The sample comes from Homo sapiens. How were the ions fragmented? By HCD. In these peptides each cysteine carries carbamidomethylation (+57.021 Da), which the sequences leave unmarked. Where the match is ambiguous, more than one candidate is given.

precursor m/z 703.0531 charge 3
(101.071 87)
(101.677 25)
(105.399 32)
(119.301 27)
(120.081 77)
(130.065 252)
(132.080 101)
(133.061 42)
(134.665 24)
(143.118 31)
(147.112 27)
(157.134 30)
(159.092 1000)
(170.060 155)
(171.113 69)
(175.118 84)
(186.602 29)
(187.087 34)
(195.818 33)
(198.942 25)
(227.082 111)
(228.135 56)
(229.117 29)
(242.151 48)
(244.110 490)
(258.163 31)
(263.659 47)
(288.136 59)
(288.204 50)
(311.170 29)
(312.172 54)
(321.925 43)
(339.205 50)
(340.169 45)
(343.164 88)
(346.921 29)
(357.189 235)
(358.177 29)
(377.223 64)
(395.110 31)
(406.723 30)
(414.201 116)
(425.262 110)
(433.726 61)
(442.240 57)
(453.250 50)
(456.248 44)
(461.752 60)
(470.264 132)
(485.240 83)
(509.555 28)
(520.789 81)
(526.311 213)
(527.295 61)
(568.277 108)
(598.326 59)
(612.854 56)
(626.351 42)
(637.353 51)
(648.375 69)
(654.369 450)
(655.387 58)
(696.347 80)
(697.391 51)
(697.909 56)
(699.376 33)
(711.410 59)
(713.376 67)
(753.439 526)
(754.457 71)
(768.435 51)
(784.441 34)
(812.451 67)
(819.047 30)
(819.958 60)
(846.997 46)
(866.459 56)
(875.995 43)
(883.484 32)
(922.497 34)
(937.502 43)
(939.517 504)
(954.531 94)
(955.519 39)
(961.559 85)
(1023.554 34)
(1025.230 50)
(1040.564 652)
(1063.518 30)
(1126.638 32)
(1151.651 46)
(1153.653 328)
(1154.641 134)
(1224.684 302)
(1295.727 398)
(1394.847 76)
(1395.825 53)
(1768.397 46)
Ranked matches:
- WGLLDQVAALTWVQTHIR (secure, 99%)
Modified residues: none | Chemical formula: C98H151N27O25 | Organism: Homo sapiens
Matched peaks: {"101.071": "imm(Q)", "143.118": "GL-CO internal", "159.092": "imm(W)", "171.113": "GL internal", "175.118": "y1", "228.135": "QV internal", "229.117": "LD internal", "242.151": "VAA internal", "244.110": "b2", "263.659": "y4(2+)", "288.136": "TW internal", "288.204": "y2", "343.164": "DQV internal", "357.189": "b3", "377.223": "y6(2+)", "414.201": "DQVA internal", "425.262": "y3", "456.248": "LDQV internal", "461.752": "y7-NH3(2+)", "470.264": "y7(2+)", "520.789": "y8(2+)", "526.311": "y4", "612.854": "y10(2+)", "637.353": "y5-NH3", "648.375": "y11(2+)", "654.369": "y5", "696.347": "b6-NH3", "697.391": "prec-NH3(3+)", "697.909": "y12(2+)", "753.439": "y6", "875.995": "y15(2+)", "883.484": "b8", "922.497": "y7-NH3", "939.517": "y7", "1023.554": "y8-NH3", "1040.564": "y8", "1153.653": "y9", "1224.684": "y10", "1295.727": "y11"}